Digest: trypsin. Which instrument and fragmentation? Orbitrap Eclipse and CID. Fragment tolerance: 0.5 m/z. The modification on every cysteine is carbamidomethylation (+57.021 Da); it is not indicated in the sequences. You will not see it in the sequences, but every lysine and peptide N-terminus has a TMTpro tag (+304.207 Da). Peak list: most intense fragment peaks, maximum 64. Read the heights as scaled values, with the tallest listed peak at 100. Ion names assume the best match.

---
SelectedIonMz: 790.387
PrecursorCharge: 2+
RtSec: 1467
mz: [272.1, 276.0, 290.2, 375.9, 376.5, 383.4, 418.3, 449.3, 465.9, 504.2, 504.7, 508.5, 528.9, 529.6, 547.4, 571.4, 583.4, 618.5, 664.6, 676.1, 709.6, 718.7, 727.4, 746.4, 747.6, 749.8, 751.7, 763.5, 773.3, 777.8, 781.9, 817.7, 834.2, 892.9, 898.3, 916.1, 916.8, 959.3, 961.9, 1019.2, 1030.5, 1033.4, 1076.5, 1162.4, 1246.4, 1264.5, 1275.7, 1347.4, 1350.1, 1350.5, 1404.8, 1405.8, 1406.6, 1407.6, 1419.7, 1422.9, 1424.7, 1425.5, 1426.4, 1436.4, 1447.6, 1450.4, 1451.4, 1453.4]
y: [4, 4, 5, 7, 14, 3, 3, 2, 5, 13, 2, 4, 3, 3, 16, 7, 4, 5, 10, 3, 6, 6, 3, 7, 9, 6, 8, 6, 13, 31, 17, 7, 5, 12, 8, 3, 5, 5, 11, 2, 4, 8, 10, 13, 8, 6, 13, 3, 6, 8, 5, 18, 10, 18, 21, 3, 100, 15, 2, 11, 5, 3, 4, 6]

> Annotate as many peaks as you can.
y2 +DR (290.2) | y4 +GA (418.3) | y5 +E (547.4) | y7 +SE (763.5) | y8 +A (834.2) | y11 +GGQ (1076.5) | b1 +A (376.5) | b2 +Q (504.2) | b4 +GG (618.5) | b6 +QA (817.7) | b8 +SE (1033.4) | b9 +E (1162.4) | b12 +GAD (1405.8) | y2-18 (272.1) | b12 M+1 (1406.6)

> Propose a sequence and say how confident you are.
AQGGQASEEGADR
Match confidence: near certain
Could also be: none found

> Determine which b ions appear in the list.
b1, b2, b4, b6, b8, b9 and b12.

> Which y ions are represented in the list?
y2, y4, y5, y7, y8 and y11.